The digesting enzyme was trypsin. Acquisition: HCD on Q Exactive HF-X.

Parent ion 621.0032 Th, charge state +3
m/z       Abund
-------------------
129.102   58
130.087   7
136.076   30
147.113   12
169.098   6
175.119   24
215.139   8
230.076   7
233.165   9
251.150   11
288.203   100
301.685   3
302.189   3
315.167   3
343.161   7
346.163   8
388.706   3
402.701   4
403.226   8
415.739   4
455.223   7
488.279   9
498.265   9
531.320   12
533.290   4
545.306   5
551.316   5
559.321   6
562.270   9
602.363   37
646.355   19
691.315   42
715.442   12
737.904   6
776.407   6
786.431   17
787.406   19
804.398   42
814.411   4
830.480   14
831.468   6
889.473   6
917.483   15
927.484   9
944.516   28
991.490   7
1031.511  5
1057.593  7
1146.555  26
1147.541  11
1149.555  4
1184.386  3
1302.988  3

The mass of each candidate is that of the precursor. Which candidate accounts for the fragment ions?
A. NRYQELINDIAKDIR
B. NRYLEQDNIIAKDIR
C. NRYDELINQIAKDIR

Candidate A. Matched b and y ions: 20 for A, 12 for B and 9 for C.

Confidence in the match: near certain, 99%
Identified fragments: 136.076 = Y immonium; 175.119 = y1; 230.076 = internal ND; 288.203 = y2; 301.685 = y5^2; 315.167 = internal AKD; 343.161 = internal IND; 346.163 = b5^2; 402.701 = b6^2; 403.226 = y3; 415.739 = y7^2; 531.320 = y4; 562.270 = b4; 602.363 = y5; 691.315 = b5; 715.442 = y6; 776.407 = a6; 787.406 = b13^2; 804.398 = b6; 830.480 = y7; 917.483 = b7; 927.484 = y8-NH3; 944.516 = y8; 1031.511 = b8; 1057.593 = y9; 1146.555 = b9